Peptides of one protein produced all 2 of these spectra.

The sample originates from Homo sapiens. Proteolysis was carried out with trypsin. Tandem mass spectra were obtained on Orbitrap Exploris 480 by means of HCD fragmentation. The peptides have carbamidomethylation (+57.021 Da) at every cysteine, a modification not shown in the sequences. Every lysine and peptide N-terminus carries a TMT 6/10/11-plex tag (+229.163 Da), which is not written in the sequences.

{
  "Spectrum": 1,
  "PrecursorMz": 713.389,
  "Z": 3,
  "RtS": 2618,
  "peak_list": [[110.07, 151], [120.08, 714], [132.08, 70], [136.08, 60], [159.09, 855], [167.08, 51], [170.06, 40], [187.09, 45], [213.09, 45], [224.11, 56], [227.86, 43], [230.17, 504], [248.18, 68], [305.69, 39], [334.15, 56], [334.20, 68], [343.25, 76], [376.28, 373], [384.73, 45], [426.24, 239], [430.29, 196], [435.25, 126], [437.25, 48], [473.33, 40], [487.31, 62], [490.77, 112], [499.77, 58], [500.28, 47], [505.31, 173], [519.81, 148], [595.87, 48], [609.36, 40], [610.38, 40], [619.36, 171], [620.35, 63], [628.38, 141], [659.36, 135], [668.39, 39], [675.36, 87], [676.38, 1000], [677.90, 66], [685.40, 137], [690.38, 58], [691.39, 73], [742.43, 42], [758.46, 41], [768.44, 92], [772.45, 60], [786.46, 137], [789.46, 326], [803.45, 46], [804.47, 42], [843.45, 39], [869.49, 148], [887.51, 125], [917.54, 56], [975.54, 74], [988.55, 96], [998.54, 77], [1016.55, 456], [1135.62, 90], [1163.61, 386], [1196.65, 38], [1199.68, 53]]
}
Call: LSPTGTTEFWLGNEK (prob. 99%)
Fragment annotation:
| m/z | ion |
|---|---|
| 120.08 | immonium F |
| 159.09 | immonium W |
| 230.17 | tag ion |
| 334.15 | internal FW |
| 343.25 | b1+ |
| 376.28 | y1+ |
| 430.29 | b2+ |
| 487.31 | y2-H2O+ |
| 505.31 | y2+ |
| 610.38 | b4-H2O+ |
| 619.36 | y3+ |
| 628.38 | b4+ |
| 659.36 | y4-NH3+ |
| 676.38 | y4+ |
| 685.40 | b5+ |
| 758.46 | a6+ |
| 768.44 | b6-H2O+ |
| 772.45 | y5-NH3+ |
| 786.46 | b6+ |
| 789.46 | y5+ |
| 869.49 | b7-H2O+ |
| 887.51 | b7+ |
| 975.54 | y6+ |
| 988.55 | a8+ |
| 998.54 | b8-H2O+ |
| 1016.55 | b8+ |
| 1135.62 | a9+ |
| 1163.61 | b9+ |

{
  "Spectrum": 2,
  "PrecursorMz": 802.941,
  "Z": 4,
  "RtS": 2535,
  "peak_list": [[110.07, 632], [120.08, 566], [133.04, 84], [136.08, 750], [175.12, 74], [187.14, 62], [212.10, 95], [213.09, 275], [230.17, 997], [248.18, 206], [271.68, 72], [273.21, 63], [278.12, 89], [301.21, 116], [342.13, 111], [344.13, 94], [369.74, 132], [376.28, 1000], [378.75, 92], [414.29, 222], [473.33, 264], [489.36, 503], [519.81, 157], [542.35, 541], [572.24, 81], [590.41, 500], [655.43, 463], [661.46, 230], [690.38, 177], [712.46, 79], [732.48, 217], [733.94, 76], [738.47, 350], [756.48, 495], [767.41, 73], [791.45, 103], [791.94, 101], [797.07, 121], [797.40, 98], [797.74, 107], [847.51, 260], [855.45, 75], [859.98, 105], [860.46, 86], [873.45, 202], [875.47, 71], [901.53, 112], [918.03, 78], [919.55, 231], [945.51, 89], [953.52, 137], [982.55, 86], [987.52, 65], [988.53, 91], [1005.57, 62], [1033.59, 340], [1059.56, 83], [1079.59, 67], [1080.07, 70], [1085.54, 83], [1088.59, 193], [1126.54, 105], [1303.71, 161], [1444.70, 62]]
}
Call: AIQLTYNPDESSKPN(+0.98)MIDAATLK (prob. 95%)
Fragment annotation:
| m/z | ion |
|---|---|
| 136.08 | immonium Y |
| 212.10 | internal NP |
| 213.09 | internal PD |
| 230.17 | tag ion |
| 273.21 | a1+ |
| 278.12 | internal YN |
| 301.21 | b1+ |
| 342.13 | internal PDE |
| 344.13 | internal PN(+0.98)M |
| 376.28 | y1+ |
| 414.29 | b2+ |
| 489.36 | y2+ |
| 542.35 | b3+ |
| 572.24 | internal PN(+0.98)MID |
| 590.41 | y3+ |
| 655.43 | b4+ |
| 732.48 | y5+ |
| 738.47 | b5-H2O+ |
| 756.48 | b5+ |
| 847.51 | y6+ |
| 873.45 | internal PDESSK |
| 901.53 | b6-H2O+ |
| 918.03 | y13++ |
| 919.55 | b6+ |
| 953.52 | b13++ |
| 982.55 | y14++ |
| 1033.59 | b7+ |
| 1059.56 | b15++ |
| 1079.59 | y16-H2O++ |
| 1080.07 | y16-NH3++ |
| 1088.59 | y16++ |
| 1303.71 | y10+ |
| 1444.70 | b11-NH3+ |

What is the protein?
Fibrinogen gamma chain (FGG, P02679).

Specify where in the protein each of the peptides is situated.
AIQLTYNPDESSKPNMIDAATLK (89-111), LSPTGTTEFWLGNEK (244-258).

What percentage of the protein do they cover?
The coverage comes to 38 of 453 residues, or 8%.